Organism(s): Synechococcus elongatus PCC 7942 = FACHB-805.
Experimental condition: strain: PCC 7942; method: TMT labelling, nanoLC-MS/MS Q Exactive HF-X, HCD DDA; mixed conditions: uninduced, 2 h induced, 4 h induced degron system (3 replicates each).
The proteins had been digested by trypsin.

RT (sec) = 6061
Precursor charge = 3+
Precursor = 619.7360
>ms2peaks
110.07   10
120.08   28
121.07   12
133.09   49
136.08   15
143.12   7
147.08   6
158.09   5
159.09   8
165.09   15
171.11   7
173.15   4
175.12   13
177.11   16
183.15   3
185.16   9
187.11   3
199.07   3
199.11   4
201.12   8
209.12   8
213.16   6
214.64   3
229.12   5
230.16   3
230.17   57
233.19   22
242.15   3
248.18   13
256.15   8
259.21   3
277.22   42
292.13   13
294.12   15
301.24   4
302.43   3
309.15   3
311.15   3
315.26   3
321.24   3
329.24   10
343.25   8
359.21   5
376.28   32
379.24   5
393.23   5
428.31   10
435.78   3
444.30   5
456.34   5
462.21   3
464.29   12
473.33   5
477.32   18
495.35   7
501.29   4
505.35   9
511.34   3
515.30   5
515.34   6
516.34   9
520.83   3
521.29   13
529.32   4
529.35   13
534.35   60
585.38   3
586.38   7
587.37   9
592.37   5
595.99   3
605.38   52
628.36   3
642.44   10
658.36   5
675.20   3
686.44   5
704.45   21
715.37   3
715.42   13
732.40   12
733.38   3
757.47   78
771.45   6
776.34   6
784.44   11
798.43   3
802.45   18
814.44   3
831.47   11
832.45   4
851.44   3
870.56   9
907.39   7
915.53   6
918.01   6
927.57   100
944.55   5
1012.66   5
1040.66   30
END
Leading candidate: [TMT6plex]-VVTLDIGLLVAGTK[TMT6plex] (0.99)
Formula: C80[13C]8H155N17[15N]2O23
Calculated monoisotopic mass: 1856.1752 Da
Precursor error: +5.9 ppm
Backbone bonds with an ion: 13 of 13
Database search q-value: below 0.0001
Precursor neutral mass: 1856.186 Da
Order not fixed by the main ion series: none
Marked peaks:
b7: 927.57
b5: 757.47
y3: 534.35
cleaved tag: 230.17
y4: 605.38
y1: 376.28
b8: 1040.66
y5: 704.45
y2: 477.32
b3: 529.35
b2: 428.31
b4: 642.44
b1: 329.24
b6: 870.56
y4-H2O: 587.37
int LV-CO: 185.16
y3-H2O: 516.34
int VT: 201.12
int IG-CO: 143.12
int IG: 171.11
int LV: 213.16
a8: 1012.66
int LD: 229.12
y5-H2O: 686.44
a1: 301.24
b3-H2O: 511.34
y2-H2O++: 230.16
Probable co-eluting peptide: [TMT6plex]-LTAAESLLVNGSISVR (3+), giving y1 175.12, b2 444.30, b3 515.34, b4 586.38, b5 715.42, y7 732.40, b6 802.45, y8 831.47, b7 915.53, y9 944.55